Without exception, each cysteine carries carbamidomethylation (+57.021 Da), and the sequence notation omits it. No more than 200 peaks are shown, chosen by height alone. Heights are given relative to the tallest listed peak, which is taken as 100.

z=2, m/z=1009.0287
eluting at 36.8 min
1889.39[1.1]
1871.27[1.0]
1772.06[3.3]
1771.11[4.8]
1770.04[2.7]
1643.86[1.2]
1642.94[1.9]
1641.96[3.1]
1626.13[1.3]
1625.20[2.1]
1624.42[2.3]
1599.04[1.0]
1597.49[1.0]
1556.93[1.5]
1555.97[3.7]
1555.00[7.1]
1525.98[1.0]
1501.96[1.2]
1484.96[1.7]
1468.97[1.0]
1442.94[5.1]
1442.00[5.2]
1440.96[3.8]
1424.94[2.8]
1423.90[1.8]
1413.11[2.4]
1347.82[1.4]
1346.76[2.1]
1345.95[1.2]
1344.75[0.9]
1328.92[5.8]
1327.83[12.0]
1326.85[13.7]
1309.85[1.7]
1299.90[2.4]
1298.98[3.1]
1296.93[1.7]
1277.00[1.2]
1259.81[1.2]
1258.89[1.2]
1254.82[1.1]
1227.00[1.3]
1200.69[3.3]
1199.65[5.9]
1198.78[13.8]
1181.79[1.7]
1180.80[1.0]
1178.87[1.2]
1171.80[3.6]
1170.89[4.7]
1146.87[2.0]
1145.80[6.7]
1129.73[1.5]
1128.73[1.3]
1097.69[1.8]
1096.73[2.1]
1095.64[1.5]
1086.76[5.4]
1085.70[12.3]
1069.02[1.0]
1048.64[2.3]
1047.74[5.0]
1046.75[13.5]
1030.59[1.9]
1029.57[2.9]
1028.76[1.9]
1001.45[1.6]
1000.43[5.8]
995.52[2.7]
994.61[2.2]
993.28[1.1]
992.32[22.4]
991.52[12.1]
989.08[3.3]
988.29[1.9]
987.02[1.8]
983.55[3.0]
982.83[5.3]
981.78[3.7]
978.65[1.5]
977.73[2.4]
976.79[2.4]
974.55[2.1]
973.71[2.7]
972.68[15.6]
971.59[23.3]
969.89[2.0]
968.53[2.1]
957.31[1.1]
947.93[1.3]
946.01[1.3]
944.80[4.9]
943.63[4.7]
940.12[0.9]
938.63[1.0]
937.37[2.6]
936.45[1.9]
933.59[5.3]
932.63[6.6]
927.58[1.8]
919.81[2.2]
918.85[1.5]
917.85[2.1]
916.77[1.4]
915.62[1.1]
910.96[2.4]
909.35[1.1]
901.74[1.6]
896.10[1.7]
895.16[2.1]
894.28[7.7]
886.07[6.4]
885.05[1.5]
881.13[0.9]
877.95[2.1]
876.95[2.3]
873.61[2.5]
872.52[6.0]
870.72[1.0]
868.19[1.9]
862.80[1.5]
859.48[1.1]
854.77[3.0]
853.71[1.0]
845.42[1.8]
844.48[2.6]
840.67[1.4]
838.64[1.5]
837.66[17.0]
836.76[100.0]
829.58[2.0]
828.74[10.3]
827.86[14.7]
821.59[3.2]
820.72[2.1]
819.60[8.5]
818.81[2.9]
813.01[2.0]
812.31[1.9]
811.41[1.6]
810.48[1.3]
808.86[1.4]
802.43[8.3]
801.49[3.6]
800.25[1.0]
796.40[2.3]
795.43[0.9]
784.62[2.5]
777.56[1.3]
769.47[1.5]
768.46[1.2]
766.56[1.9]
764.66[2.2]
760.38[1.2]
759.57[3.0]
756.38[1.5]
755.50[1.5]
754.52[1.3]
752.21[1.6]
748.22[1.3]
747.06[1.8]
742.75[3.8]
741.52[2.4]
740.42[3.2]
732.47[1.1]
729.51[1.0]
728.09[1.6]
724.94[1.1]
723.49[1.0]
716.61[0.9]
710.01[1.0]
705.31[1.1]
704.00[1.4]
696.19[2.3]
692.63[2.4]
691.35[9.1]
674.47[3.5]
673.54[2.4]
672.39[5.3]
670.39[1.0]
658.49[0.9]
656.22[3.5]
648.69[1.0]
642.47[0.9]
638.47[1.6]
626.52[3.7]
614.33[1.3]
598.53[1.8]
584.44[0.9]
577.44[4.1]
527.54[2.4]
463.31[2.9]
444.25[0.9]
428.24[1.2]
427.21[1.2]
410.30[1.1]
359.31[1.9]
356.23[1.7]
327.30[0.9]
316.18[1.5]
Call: MVDGIRSLVNLQNNSQTK [99%]
Modified residues: none; Chemical formula: C83H145N27O29S; Theoretical neutral mass: 2016.0422 Da; Precursor mass error: +0.3 ppm; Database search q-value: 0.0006; Taxon: Bacillus subtilis; Precursor neutral mass: 2016.043 Da; Order not shown by the fragments: M1-D3, G4-R6, Q16-K18
Assigned peaks: 463.31 = y4 | 577.44 = y5 | 672.39 = b6 | 674.47 = y6-17 | 691.35 = y6 | 759.57 = b7 | 760.38 = b7 isotope | 801.49 = y7-18 | 802.43 = y7-17 | 819.60 = y7 | 820.72 = y7 isotope | 827.86 = y15-18^2+ | 836.76 = y15^2+ | 872.52 = b8 | 873.61 = b8 isotope | 932.63 = y8 | 971.59 = b9 | 972.68 = b9 isotope | 1029.57 = y9-17 | 1030.59 = y9-17 isotope | 1046.75 = y9 | 1047.74 = y9 isotope | 1085.70 = b10 | 1086.76 = b10 isotope | 1145.80 = y10 | 1146.87 = y10 isotope | 1198.78 = b11 | 1199.65 = b11 isotope | 1326.85 = b12 | 1327.83 = b12 isotope | 1440.96 = b13 | 1555.00 = b14 | 1555.97 = b14 isotope | 1641.96 = b15 | 1642.94 = b15 isotope

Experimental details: Organism(s): Bacillus subtilis subsp. subtilis str. 168. Recorded for this sample: strain: 168 trp+; material: cells (intracellular proteins); extract: Lys-C digest; method: LTQ Orbitrap Elite, CID. Ion dissociation was performed by CID. MS2 resolution: low (0.5 m/z tolerance).